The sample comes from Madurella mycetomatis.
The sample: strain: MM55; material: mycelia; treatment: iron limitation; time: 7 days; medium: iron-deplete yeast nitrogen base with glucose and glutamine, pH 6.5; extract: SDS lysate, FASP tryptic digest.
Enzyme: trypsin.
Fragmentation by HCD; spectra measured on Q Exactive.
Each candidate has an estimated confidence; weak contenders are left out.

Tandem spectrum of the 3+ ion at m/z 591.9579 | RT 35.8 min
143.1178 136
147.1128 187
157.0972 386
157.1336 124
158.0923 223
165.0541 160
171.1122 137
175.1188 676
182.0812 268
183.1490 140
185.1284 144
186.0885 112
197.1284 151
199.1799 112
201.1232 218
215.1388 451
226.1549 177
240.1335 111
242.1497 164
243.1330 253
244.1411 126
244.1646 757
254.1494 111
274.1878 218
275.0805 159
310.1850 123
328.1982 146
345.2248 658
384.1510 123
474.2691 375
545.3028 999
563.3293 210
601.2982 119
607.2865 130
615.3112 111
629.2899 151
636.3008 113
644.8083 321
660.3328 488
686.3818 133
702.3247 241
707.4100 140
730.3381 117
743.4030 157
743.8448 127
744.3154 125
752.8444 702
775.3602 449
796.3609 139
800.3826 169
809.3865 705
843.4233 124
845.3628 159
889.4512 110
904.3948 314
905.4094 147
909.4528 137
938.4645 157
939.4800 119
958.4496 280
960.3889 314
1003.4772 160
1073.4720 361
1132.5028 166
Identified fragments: 175.1188 y1; 345.2248 y3; 474.2691 y4; 545.3028 y5; 660.3328 y6; 775.3602 y7; 904.3948 y8; 1003.4772 y9; 1132.5028 y10; 644.8083 y11 2+; 702.3247 y12 2+; 752.8444 y13 2+; 809.3865 y14 2+; 157.0972 b2; 743.8448 b14 2+; 800.3826 b15 2+; 158.0923 y1-NH3; 328.1982 y3-NH3; 636.3008 y11-NH3 2+; 143.1178 int. GL-CO; 171.1122 int. GL; 197.1284 int. LT-H2O; 215.1388 int. LT
Hits: {"GVLTDREVEDDAEGLR": 0.99}
PTMs: none | Formula: C72H120N22O30 | Share of listed intensity explained: 53% | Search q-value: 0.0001 | From protein: Phosphoinositide phospholipase C (MMYC01_210323, A0A175VPV6) | Species: Madurella mycetomatis | Order taken from the database: G1-V2